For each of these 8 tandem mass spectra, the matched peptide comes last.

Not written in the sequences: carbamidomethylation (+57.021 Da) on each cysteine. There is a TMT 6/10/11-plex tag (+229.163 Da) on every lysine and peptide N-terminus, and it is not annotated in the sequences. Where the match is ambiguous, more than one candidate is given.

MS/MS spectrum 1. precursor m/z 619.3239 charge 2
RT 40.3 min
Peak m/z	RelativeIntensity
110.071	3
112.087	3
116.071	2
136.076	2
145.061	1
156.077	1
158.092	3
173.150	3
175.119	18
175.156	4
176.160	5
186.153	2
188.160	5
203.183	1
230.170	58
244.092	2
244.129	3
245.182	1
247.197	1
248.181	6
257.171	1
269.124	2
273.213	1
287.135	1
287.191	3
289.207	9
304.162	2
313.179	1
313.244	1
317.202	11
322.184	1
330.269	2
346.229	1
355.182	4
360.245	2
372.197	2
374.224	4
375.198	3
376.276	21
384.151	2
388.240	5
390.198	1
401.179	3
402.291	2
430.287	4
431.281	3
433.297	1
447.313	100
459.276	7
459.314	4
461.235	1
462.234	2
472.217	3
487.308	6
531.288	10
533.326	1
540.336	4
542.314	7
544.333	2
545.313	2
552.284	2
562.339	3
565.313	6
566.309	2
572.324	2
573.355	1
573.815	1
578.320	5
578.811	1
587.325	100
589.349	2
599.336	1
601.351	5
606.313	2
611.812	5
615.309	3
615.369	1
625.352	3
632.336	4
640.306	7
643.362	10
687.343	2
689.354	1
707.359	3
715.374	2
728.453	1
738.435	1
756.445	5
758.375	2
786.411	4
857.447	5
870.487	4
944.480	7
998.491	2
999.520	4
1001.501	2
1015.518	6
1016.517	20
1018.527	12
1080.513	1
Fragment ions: y1 at 175.119 | y2 at 304.162 | y4 at 531.288 | y5 at 632.336 | b1 at 317.202 | b2 at 388.240 | b3 at 459.276 | b4 at 606.313 | b5 at 707.359 | y1-17 at 158.092 | y2-17 at 287.135 | y3-17 at 401.179 | y5-17 at 615.309 | y6-64 at 715.374 | y7-64 at 786.411 | y8-64 at 857.447 | b4-64 at 542.314 | b5-64 at 643.362 | b5-18 at 689.354 | b6-64 at 756.445 | b7-64 at 870.487 | a1 at 289.207 | a2 at 360.245 | a3 at 431.281 | a4 at 578.320 | parent-64^2+ at 587.325 | imm(R-17) at 112.087 | intact tag at 230.170
Top candidate: SAAM(ox)TLNER
Posterior probability: 0.90
Competing matches: none in contention

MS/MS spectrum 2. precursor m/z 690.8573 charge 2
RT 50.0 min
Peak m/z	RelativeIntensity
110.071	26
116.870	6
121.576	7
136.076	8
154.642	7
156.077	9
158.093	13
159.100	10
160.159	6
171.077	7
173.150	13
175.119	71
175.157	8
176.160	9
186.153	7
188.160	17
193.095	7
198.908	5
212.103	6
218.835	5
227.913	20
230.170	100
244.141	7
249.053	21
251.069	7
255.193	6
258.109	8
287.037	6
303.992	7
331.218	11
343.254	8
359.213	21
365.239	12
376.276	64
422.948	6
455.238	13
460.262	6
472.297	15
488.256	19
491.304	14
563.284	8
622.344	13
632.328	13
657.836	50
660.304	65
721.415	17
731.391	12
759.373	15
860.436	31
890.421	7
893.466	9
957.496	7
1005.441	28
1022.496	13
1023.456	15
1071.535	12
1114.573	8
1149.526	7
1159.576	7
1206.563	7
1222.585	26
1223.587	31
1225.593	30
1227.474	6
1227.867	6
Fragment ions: y1 at 376.276 | y2 at 491.304 | y3 at 622.344 | y4 at 721.415 | y6 at 893.466 | y7 at 1022.496 | b1 at 359.213 | b2 at 488.256 | b4 at 660.304 | b5 at 759.373 | b6 at 890.421 | b7 at 1005.441 | a1 at 331.218 | a2 at 460.262 | intact tag at 230.170
Top candidate: EEGDVMDK
Posterior probability: 0.99
Competing matches: none in contention

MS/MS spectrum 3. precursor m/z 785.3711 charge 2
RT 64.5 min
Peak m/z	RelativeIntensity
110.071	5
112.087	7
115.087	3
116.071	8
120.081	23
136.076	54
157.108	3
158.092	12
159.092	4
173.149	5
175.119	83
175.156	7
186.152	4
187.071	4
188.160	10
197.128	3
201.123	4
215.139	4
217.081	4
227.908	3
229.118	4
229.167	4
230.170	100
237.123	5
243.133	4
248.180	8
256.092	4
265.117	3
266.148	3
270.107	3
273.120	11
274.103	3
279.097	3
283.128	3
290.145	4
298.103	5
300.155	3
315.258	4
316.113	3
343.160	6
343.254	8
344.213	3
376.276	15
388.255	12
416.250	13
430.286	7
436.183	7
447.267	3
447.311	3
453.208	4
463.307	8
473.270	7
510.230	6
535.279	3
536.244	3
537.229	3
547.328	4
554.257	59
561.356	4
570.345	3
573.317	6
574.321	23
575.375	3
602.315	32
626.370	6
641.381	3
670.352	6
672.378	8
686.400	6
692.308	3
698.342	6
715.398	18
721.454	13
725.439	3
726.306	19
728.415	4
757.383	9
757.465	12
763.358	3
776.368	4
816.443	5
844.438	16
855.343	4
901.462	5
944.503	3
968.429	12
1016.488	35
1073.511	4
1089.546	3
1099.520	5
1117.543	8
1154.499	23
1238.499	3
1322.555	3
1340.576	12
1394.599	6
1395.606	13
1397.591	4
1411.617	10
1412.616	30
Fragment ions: y1 at 175.119 | y2 at 290.145 | y3 at 453.208 | y4 at 554.257 | y6 at 726.306 | y7 at 855.343 | y8 at 968.429 | y10 at 1154.499 | b1 at 416.250 | b2 at 473.270 | b3 at 602.315 | b4 at 715.398 | b5 at 844.438 | b6 at 901.462 | b7 at 1016.488 | b8 at 1117.543 | y1-18 at 157.108 | y1-17 at 158.092 | y2-17 at 273.120 | y3-17 at 436.183 | y4-18 at 536.244 | y4-17 at 537.229 | b8-18 at 1099.520 | a1 at 388.255 | a3 at 574.321 | a5 at 816.443 | a8 at 1089.546 | parent-18^2+ at 776.368 | int(GE) at 187.071 | int(EL-28) at 215.139 | int(DT) at 217.081 | int(TY-28) at 237.123 | int(EL) at 243.133 | int(GDT-18) at 256.092 | int(TY) at 265.117 | int(GDT) at 274.103 | int(YD) at 279.097 | int(GEL) at 300.155 | imm(R-17) at 112.087 | imm(Y) at 136.076 | imm(W) at 159.092 | intact tag at 230.170
Top candidate: WGELEGDTYDR
Posterior probability: 0.99
Competing matches: none in contention

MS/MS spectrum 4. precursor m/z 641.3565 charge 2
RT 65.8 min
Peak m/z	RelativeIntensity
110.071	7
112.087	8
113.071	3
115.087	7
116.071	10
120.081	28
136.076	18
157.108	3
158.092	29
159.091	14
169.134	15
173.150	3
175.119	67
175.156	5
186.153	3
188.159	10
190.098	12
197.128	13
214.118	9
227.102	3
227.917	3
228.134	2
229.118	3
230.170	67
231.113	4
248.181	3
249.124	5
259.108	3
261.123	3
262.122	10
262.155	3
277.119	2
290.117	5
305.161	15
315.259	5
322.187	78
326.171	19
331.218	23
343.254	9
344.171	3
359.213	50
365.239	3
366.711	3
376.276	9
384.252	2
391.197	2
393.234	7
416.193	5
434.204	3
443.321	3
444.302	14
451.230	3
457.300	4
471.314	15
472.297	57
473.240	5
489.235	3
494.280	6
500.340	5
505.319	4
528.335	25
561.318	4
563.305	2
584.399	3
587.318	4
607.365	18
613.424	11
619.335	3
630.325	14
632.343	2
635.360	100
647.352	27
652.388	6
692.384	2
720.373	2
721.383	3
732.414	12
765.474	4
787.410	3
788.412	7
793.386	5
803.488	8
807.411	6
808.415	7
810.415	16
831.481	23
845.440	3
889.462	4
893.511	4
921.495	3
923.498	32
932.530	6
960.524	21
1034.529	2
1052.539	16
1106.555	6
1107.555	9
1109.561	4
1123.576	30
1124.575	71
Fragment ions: y1 at 175.119 | y2 at 322.187 | y3 at 451.230 | y5 at 647.352 | y6 at 810.415 | y7 at 923.498 | b1 at 359.213 | b2 at 472.297 | b3 at 635.360 | b4 at 732.414 | b5 at 831.481 | b6 at 960.524 | y1-18 at 157.108 | y1-17 at 158.092 | y2-17 at 305.161 | y3-17 at 434.204 | y5-17 at 630.325 | y6-17 at 793.386 | a1 at 331.218 | a2 at 444.302 | a3 at 607.365 | a5 at 803.488 | a6 at 932.530 | int(PV-28) at 169.134 | int(PV) at 197.128 | int(VE) at 229.118 | int(EF-28) at 249.124 | int(EF-18) at 259.108 | int(YP) at 261.123 | int(EF) at 277.119 | int(PVE) at 326.171 | int(PVEF) at 473.240 | int(YPVE) at 489.235 | imm(R-17) at 112.087 | imm(F) at 120.081 | imm(Y) at 136.076 | intact tag at 230.170
Top candidate: ELYPVEFR
Posterior probability: 0.99
Competing matches: none in contention

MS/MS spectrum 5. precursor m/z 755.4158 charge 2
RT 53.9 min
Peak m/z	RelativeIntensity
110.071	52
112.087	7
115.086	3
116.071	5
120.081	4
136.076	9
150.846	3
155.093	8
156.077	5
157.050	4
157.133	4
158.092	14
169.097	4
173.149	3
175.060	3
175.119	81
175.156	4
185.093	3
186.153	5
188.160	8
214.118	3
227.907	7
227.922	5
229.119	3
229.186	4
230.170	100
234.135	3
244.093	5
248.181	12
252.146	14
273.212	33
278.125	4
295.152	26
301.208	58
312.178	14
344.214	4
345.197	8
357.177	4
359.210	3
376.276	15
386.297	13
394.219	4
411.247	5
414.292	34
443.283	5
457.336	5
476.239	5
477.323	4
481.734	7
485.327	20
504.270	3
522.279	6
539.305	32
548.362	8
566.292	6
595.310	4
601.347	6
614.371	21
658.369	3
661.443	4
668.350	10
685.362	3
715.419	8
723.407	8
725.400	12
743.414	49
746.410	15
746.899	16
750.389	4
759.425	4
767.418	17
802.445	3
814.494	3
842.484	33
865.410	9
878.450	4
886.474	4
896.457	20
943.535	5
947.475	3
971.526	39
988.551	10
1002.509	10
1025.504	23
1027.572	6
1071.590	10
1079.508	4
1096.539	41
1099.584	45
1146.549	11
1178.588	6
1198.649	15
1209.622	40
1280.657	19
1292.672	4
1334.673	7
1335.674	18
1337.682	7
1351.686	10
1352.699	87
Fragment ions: y1 at 175.119 | y2 at 312.178 | y3 at 411.247 | y4 at 539.305 | y5 at 668.350 | y6 at 767.418 | y7 at 896.457 | y8 at 1025.504 | y9 at 1096.539 | y10 at 1209.622 | b1 at 301.208 | b2 at 414.292 | b3 at 485.327 | b4 at 614.371 | b5 at 743.414 | b6 at 842.484 | b7 at 971.526 | b8 at 1099.584 | b9 at 1198.649 | y1-17 at 158.092 | y2-17 at 295.152 | y3-17 at 394.219 | y4-17 at 522.279 | y6-17 at 750.389 | y7-18 at 878.450 | y9-17 at 1079.508 | b5-18 at 725.400 | a1 at 273.212 | a2 at 386.297 | a3 at 457.336 | a5 at 715.419 | a7 at 943.535 | a8 at 1071.590 | parent-18^2+ at 746.410 | parent-17^2+ at 746.899 | int(EV) at 229.119 | int(VEQ) at 357.177 | imm(H) at 110.071 | imm(R-17) at 112.087 | intact tag at 230.170
Top candidate: ALAEEVEQVHR
Posterior probability: 0.99
Competing matches: none in contention

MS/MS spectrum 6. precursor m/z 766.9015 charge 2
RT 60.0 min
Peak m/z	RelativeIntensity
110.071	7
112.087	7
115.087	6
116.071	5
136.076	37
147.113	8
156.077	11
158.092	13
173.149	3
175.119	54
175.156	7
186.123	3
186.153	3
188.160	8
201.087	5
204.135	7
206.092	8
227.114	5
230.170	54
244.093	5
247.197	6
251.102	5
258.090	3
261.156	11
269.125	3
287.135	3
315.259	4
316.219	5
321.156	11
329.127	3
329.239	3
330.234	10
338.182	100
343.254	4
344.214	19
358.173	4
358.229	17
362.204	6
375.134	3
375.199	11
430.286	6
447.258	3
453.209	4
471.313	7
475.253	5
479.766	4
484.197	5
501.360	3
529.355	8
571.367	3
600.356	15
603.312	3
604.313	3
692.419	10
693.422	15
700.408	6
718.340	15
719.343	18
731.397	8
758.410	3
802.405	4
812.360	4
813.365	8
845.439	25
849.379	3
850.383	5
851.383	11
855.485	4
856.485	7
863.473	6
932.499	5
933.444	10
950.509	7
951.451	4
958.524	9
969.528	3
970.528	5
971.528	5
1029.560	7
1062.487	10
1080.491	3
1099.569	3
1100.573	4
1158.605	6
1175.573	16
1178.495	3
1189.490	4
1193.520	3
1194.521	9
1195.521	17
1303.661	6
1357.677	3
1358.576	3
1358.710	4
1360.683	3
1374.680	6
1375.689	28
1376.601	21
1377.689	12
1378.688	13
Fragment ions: y1 at 175.119 | y3 at 375.199 | y7 at 802.405 | y8 at 933.444 | y9 at 1062.487 | y10 at 1175.573 | b1 at 358.229 | b2 at 471.313 | b3 at 600.356 | b4 at 731.397 | b5 at 845.439 | b6 at 958.524 | b7 at 1029.560 | b8 at 1158.605 | y1-17 at 158.092 | y2-17 at 287.135 | y3-17 at 358.173 | a1 at 330.234 | int(EMN) at 375.134 | imm(R-17) at 112.087 | intact tag at 230.170
Top candidate: QLEMNLAEAER
Posterior probability: 0.99
Competing matches: none in contention

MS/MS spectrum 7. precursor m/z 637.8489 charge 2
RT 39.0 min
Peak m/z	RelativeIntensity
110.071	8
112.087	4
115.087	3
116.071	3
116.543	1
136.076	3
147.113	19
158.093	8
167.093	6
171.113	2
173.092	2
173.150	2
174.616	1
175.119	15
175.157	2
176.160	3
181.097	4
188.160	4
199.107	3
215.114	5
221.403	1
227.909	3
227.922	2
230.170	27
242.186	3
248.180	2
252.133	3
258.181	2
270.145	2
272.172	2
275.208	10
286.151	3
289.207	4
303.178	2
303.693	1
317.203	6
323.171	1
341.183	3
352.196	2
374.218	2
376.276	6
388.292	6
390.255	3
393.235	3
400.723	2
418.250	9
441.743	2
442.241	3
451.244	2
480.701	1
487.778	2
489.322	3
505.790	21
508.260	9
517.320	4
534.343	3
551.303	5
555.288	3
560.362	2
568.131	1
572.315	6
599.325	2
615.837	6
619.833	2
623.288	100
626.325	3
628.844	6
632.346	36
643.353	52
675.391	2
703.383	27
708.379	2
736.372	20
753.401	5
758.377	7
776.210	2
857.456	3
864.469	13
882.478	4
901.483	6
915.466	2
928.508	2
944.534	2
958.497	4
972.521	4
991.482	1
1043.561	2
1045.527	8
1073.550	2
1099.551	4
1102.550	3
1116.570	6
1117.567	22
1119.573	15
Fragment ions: y1 at 175.119 | y3 at 303.178 | y4 at 374.218 | y6 at 572.315 | y7 at 643.353 | y8 at 758.377 | y9 at 857.456 | y10 at 958.497 | b1 at 317.203 | b2 at 418.250 | b3 at 517.320 | b4 at 632.346 | b5 at 703.383 | b7 at 901.483 | b8 at 972.521 | b9 at 1043.561 | y1-17 at 158.093 | y2-17 at 215.114 | y3-17 at 286.151 | y6-17 at 555.288 | y7-17 at 626.325 | a1 at 289.207 | a2 at 390.255 | a3 at 489.322 | a5 at 675.391 | parent-18^2+ at 628.844 | int(APT-18) at 252.133 | int(APT) at 270.145 | int(APTA) at 341.183 | imm(R-17) at 112.087 | intact tag at 230.170
Top candidate: STVDAPTAAGR
Posterior probability: 0.99
Competing matches: none in contention

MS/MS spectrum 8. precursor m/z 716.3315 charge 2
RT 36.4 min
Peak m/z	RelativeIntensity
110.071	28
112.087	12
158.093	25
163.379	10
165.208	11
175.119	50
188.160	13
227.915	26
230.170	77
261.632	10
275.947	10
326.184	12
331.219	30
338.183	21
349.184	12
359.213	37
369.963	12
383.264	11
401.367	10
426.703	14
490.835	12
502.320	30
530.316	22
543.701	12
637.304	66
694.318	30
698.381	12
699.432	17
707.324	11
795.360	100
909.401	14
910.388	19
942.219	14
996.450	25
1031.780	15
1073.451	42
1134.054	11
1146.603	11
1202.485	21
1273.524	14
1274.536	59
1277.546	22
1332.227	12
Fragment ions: y1 at 175.119 | y3 at 349.184 | y8 at 694.318 | y10 at 910.388 | y11 at 1073.451 | b1 at 359.213 | b3 at 637.304 | b8 at 996.450 | y1-17 at 158.093 | a1 at 331.219 | parent-18^2+ at 707.324 | imm(R-17) at 112.087 | intact tag at 230.170
Top candidate: EYDTGGGSSSSR
Posterior probability: 0.99
Competing matches: none in contention

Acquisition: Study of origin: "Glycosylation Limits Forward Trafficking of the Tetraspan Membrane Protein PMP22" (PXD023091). Species: Homo sapiens. The sample: strain: HEK293; material: cell lysate; treatment: anti-myc co-immunoprecipitation (PMP22 bait); extract: anti-myc immunoprecipitate; method: TMT 6-plex, MudPIT LC-MS/MS. Proteolytic enzyme: trypsin. The spectra were recorded with HCD fragmentation.